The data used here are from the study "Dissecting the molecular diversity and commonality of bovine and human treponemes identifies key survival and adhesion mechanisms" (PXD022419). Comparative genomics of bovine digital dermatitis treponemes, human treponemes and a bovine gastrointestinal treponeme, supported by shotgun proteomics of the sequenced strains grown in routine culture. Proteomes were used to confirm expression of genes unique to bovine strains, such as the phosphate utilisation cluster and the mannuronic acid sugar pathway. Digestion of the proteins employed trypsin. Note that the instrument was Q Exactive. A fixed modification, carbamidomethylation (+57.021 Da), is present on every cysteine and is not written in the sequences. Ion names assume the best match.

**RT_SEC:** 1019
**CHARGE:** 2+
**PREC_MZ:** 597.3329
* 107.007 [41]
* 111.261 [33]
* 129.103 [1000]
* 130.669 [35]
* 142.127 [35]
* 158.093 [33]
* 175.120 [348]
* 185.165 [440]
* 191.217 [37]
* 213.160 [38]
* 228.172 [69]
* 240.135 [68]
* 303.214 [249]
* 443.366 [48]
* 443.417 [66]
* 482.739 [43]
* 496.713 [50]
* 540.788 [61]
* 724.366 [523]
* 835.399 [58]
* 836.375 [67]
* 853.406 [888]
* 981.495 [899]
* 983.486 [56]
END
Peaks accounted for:
175.12 → y1+
303.21 → y2+
724.37 → y5+
853.41 → y6+
981.50 → y7+
540.79 → y8++
213.16 → b2+
158.09 → y1-NH3+
835.40 → y6-H2O+
836.38 → y6-NH3+
482.74 → y7-NH3++
185.17 → a2+
228.17 → int VK
Peptide: LVKEYEEKR
Reliability: 99%
Competing matches: none
Modifications: none; Chemical formula: C53H88N14O17; Calculated mass: 1192.6452 Da; Precursor mass error: +5.1 ppm; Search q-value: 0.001; Protein match: Elongation factor G (fusA, A0A0B7GY56); Protein positions: 682-690; Observed mass: 1192.651 Da; Order taken from the database: Y5-E7